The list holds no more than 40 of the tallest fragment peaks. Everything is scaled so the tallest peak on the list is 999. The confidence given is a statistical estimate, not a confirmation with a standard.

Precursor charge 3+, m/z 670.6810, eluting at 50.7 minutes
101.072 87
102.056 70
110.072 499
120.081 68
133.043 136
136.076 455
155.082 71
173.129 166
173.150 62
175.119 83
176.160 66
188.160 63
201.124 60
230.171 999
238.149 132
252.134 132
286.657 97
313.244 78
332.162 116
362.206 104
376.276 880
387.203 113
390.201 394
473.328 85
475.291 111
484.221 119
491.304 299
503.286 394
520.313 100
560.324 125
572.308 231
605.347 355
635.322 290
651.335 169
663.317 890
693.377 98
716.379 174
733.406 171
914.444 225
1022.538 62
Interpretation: (tmt)-C(cam)IC(cam)PPGYSLQNDK(tmt)
How sure: very high
Also possible: none found
PTMs: a TMT 6/10/11-plex tag on the N-terminus, carbamidomethylation on C1, carbamidomethylation on C3 and a TMT 6/10/11-plex tag on K13 | From protein: Fibrillin-1 (Fbn1, Q61554) | Organism: Mus musculus | Precursor neutral mass: 2009.021 Da
Annotated peaks: [(376.276, "y1"), (491.304, "y2"), (605.347, "y3"), (733.406, "y4"), (390.201, "b1"), (503.286, "b2"), (663.317, "b3"), (914.444, "b6"), (716.379, "y4-NH3"), (362.206, "a1"), (475.291, "a2"), (635.322, "a3"), (155.082, "internal PG"), (173.129, "internal SL-CO"), (201.124, "internal SL"), (252.134, "internal PPG"), (101.072, "imm(Q)"), (133.043, "imm(C(cam))"), (136.076, "imm(Y)"), (230.171, "cleaved tag")]

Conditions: Species of origin: Mus musculus. Recorded for this sample: material: skeletal muscle. enzyme=trypsin. What were the spectra measured on? Q Exactive HF.